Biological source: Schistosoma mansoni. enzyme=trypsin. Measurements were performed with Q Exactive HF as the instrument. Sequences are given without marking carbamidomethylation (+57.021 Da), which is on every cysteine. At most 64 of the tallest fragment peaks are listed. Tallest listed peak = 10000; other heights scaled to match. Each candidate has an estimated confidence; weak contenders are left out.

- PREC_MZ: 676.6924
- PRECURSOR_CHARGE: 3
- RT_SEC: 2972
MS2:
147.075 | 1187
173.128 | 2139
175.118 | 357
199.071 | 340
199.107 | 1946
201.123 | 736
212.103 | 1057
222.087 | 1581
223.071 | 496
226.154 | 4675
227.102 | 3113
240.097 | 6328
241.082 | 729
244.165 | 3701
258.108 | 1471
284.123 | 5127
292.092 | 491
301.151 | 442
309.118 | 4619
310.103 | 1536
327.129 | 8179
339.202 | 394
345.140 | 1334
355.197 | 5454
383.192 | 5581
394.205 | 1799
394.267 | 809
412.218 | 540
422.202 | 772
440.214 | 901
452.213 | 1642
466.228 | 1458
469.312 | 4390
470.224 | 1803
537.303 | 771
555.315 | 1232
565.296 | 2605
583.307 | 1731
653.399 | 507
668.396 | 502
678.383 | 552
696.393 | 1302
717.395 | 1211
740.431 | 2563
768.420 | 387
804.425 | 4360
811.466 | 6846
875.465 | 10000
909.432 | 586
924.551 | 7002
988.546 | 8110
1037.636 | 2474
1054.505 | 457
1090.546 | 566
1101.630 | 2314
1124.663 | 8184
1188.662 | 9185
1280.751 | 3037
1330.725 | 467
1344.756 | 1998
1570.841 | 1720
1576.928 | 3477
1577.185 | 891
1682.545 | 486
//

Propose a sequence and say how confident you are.
* EQSLPEGVSIIASTM[Oxidation]PKPK: 99%

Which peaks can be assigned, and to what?
244.165,y2+
469.312,y4+
717.395,y6+
804.425,y7+
875.465,y8+
988.546,y9+
1101.630,y10+
1188.662,y11+
1344.756,y13+
1570.841,y15+
258.108,b2+
345.140,b3+
226.154,y2-H2O+
653.399,y6-CH4SO+
740.431,y7-CH4SO+
394.205,y7-NH3++
811.466,y8-CH4SO+
924.551,y9-CH4SO+
1037.636,y10-CH4SO+
1124.663,y11-CH4SO+
1280.751,y13-CH4SO+
240.097,b2-H2O+
241.082,b2-NH3+
327.129,b3-H2O+
440.214,b4-H2O+
909.432,b9-H2O+
173.128,int SL-CO
199.107,int PE-CO
201.123,int SL
227.102,int PE
284.123,int PEG
383.192,int PEGV
470.224,int PEGVS
583.307,int PEGVSI